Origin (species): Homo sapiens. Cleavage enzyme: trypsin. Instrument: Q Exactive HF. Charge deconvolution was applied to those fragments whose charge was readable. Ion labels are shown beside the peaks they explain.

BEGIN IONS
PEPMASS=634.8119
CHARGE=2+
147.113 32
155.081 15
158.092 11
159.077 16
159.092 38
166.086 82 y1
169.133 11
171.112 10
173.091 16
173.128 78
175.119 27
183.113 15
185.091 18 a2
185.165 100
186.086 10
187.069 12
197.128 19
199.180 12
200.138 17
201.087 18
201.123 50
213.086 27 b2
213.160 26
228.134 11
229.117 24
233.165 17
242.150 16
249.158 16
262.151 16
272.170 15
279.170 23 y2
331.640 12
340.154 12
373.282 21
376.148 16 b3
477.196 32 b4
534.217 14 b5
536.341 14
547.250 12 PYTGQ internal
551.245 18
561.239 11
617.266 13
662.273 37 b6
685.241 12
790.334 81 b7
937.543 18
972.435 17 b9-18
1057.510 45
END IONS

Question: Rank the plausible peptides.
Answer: DPYTGQQISLF
Confidence: high

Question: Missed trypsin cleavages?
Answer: No site was missed.

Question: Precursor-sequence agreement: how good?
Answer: The expected m/z is 634.8115, making the error +0.6 ppm.

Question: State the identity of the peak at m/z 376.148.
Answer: m/z 376.148 is assigned as b3, that is, the first 3 residues (DPY), charge 1+.